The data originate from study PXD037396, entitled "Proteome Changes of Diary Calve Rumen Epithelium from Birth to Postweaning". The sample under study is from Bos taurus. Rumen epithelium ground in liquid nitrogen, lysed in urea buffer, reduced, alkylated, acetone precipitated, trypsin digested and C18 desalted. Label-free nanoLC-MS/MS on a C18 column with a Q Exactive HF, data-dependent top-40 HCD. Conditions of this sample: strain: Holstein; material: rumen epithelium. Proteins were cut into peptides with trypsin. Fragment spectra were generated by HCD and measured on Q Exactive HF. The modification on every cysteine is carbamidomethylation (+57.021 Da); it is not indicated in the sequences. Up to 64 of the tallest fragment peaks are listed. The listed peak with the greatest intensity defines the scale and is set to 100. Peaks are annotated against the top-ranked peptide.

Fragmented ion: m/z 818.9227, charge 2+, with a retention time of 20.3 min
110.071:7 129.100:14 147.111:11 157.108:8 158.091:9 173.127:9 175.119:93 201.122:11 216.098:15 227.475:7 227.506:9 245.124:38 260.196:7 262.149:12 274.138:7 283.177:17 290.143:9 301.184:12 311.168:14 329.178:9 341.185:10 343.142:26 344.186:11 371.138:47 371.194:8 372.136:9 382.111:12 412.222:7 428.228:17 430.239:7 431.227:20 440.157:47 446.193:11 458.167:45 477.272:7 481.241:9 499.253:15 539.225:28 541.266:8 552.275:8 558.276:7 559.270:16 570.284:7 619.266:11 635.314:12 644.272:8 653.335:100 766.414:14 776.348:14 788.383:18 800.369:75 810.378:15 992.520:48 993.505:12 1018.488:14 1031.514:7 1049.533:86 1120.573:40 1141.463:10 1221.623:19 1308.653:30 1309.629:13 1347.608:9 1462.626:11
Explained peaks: y1 = 147.111, y4 = 428.228, y5 = 499.253, y7 = 653.335, y8 = 766.414, y10 = 992.520, y11 = 1049.533, y12 = 1120.573, y13 = 1221.623, y14 = 1308.653, b3 = 216.098, b4 = 329.178, y1-H2O = 129.100, y7-H2O = 635.314, y11-H2O = 1031.514, y12-NH3++ = 552.275, b4-H2O = 311.168, b7-H2O = 570.284, a4 = 301.184, imm(H) = 110.071
Match: AGSISTAGPELPGAGHSK
P(correct): 0.99
Calculated monoisotopic mass: 1635.8216 Da
Bonds covered: 11 of 17
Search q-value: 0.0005
From protein: AHNAK nucleoprotein (AHNAK, A0A3Q1NE82)
Residues: 228-245
Protein's organism: Bos taurus
Neutral mass: 1635.831 Da